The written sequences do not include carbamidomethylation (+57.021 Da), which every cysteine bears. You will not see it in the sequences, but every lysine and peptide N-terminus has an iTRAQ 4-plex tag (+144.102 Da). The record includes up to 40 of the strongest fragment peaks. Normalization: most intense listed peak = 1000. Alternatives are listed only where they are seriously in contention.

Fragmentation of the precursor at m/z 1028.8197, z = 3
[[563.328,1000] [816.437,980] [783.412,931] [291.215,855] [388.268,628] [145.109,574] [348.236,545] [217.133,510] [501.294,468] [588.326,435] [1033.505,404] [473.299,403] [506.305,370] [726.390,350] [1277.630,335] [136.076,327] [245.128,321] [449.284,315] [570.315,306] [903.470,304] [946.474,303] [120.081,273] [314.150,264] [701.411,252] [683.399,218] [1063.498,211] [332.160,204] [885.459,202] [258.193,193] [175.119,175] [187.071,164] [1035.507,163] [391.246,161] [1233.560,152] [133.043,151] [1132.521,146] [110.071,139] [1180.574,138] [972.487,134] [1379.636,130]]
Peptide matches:
1) IGWSLDSCSTQLGEEPFSYGYGGTGK	99%
Formula: C131[13C]6H202N32[15N]2O45S
Calculated monoisotopic mass: 3083.4426 Da
Mass error: -1.7 ppm
Bond coverage: 19 of 25
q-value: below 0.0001
Species: Mus musculus
Order not fixed by the main ion series: G2-W3, S9-Q11, L12-E15
Ions assigned:
291.215,y(1) +K
348.236,y(2) +G
449.284,y(3) +T
506.305,y(4) +G
563.328,y(5) +G
726.390,y(6) +Y
783.412,y(7) +G
946.474,y(8) +Y
1033.505,y(9) +S
1180.574,y(10) +F
1277.630,y(11) +P
258.193,b(1) +I
501.294,b(3) +GW
588.326,b(4) +S
701.411,b(5) +L
816.437,b(6) +D
903.470,b(7) +S
1063.498,b(8) +C
1379.636,b(11) +STQ
570.315,b(4)-18
683.399,b(5)-18
885.459,b(7)-18
1132.521,b(9)-18
1233.560,b(10)-18
473.299,a(3)
1035.507,a(8)
187.071,int. GE
217.133,int. PF-28
245.128,int. PF
314.150,int. PFS-18
332.160,int. PFS
120.081,immonium F
133.043,immonium C(cam)
136.076,immonium Y
145.109,whole tag

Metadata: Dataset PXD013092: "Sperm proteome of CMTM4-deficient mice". Sample from Mus musculus. For digestion, trypsin was used. Mass spectrometer used: Q Exactive.